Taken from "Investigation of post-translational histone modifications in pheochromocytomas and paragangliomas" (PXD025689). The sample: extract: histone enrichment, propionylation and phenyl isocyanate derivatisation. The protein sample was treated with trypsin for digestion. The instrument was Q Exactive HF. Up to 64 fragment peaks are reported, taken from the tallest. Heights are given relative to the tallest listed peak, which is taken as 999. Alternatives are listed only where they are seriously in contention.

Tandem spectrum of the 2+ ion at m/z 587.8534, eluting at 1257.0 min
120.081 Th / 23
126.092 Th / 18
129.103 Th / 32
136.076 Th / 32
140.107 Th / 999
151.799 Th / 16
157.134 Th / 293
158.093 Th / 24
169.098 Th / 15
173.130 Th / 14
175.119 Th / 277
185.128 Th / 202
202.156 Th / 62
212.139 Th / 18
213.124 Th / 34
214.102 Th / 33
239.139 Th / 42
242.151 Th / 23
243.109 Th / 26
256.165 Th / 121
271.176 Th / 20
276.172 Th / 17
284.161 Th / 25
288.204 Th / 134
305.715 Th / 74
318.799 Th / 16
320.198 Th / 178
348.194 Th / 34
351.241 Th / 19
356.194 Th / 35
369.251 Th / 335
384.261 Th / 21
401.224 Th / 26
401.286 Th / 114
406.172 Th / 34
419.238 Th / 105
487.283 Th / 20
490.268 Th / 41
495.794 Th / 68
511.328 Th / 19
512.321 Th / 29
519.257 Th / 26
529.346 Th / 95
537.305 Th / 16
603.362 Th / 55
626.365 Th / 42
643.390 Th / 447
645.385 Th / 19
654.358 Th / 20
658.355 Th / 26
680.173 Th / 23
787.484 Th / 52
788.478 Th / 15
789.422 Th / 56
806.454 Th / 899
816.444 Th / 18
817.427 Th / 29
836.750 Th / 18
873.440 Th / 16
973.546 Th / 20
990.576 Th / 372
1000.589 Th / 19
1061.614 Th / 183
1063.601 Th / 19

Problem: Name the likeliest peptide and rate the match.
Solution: LAK[+56.0262]YNQLLR
Conf.: 0.90

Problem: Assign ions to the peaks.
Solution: 136.076 imm(Y), 157.134 a2+, 158.093 y1-NH3+, 175.119 y1+, 185.128 b2+, 242.151 int(QL), 243.109 int(NQ), 256.165 int(AK[+56.0262]), 271.176 y2-NH3+, 288.204 y2+, 320.198 int(K[+56.0262]Y-CO), 348.194 int(K[+56.0262]Y), 351.241 b3-H2O+, 356.194 int(NQL), 369.251 b3+, 384.261 y3-NH3+, 401.286 y3+, 406.172 int(YNQ), 487.283 y7-NH3++, 495.794 y7++, 512.321 y4-NH3+, 519.257 int(YNQL), 529.346 y4+, 626.365 y5-NH3+, 643.390 y5+, 789.422 y6-NH3+, 806.454 y6+, 973.546 y7-NH3+, 990.576 y7+, 1000.589 b8+, 1061.614 y8+

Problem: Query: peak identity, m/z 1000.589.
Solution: Peak m/z 1000.589 -> b8+: the first 8 residues (LAKYNQLL), charge 1+.